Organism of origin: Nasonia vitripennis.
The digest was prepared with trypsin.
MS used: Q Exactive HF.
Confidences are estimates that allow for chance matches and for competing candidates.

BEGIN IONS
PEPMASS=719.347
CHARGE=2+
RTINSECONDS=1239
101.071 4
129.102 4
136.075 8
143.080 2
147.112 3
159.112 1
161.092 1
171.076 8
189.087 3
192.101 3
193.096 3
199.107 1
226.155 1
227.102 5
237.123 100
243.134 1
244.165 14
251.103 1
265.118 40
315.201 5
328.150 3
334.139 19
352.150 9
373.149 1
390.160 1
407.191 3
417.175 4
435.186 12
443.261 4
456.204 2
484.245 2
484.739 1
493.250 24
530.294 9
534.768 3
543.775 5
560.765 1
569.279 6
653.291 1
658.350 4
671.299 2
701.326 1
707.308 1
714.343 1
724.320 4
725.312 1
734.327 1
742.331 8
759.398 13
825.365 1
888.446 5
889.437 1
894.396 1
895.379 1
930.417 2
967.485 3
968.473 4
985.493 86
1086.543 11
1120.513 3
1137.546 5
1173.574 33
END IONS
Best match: TYSTPETQSQAPK
Certainty: 0.99
Modifications: none; Bond coverage: 11 of 12; Order not fixed by the main ion series: T1-Y2
Identified fragments: 237.12 a2, 985.49 y9, 265.12 b2, 1173.57 y11, 493.25 y9 2+, 334.14 b3-H2O, 244.17 y2, 759.40 y7, 435.19 b4-H2O, 1086.54 y10, 352.15 b3, 530.29 y5, 136.08 Y immonium, 171.08 internal ST-H2O, 888.45 y8, 315.20 y3, 543.78 y10 2+, 227.10 internal PE, 658.35 y6, 443.26 y4, 129.10 y1-H2O, 101.07 Q immonium, 968.47 y9-NH3, 147.11 y1, 534.77 y10-H2O 2+, 328.15 internal TPE, 967.49 y9-H2O, 189.09 internal ST, 671.30 internal PETQSQ, 484.25 y9-H2O 2+, 199.11 internal TP, 484.74 y9-NH3 2+, 161.09 internal ST-CO, 226.16 y2-H2O, 251.10 internal YS